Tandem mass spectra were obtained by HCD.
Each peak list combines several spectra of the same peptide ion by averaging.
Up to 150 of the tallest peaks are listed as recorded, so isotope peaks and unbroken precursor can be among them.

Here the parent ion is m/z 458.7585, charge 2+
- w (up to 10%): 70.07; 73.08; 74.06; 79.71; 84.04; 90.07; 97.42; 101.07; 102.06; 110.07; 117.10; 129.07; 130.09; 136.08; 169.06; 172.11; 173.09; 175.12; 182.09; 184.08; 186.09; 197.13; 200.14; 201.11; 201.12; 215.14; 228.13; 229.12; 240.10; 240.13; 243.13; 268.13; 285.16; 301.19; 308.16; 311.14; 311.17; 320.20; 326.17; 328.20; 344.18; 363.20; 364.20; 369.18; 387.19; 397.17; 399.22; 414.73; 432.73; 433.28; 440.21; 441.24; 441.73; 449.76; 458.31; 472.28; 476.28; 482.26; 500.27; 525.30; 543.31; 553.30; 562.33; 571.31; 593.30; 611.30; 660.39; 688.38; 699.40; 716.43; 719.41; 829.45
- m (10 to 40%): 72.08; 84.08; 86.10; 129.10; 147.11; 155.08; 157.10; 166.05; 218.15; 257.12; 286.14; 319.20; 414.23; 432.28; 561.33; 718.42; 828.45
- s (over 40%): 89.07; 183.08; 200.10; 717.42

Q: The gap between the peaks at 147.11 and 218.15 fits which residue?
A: gap=71.04; residue=alanine (A); residue mass=71.04

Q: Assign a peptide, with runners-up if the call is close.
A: AQGVQ(deam)LTAK (99%)

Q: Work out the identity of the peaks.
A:
y(7)+: 717.42
b(2)-NH3+: 183.08
b(2)+: 200.10
y(3)+: 319.20
y(1)-H2O+: 129.10
y(8)-H2O++: 414.23
imm V: 72.08
y(1)+: 147.11
y(5)+: 561.33
y(4)+: 432.28
y(2)+: 218.15
imm L/I: 86.10
y(8)-NH3+: 828.45
int(GVQ(deam)): 286.14
y(7)+ isotope: 718.42
int(GV): 157.10
imm K-NH3: 84.08
b(3)+: 257.12
int(TA-H2O): 155.08
a(2)+: 172.11
y(5)-H2O+: 543.31
imm Q-NH3: 84.04
imm Q: 101.07
y(1)-NH3+: 130.09
y(6)+: 660.39
y(8)-H2O++ isotope: 414.73
int(GVQ(deam)L): 399.22
int(Q(deam)LT-H2O): 326.17
y(7)-H2O+: 699.40
int(LT): 215.14
int(QGV): 285.16
y(2)-H2O+: 200.14
int(VQ(deam)): 229.12
b(3)-NH3+: 240.10
y(8)-NH3+ isotope: 829.45
b(2)-H2O+: 182.09
int(LT-H2O): 197.13
b(2)+ isotope: 201.11
y(5)+ isotope: 562.33
y(3)-H2O+: 301.19
imm T: 74.06
y(7)+ 2nd isotope: 719.41
int(Q(deam)L): 243.13
int(TA): 173.09
b(2)-NH3+ isotope: 184.08
y(3)+ isotope: 320.20
int(Q(deam)LT): 344.18
y(2)-NH3+: 201.12
y(4)+ isotope: 433.28
int(QG): 186.09
imm V isotope: 73.08

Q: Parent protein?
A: Outer membrane protein A (ompA, P0A910), residues 95 to 103.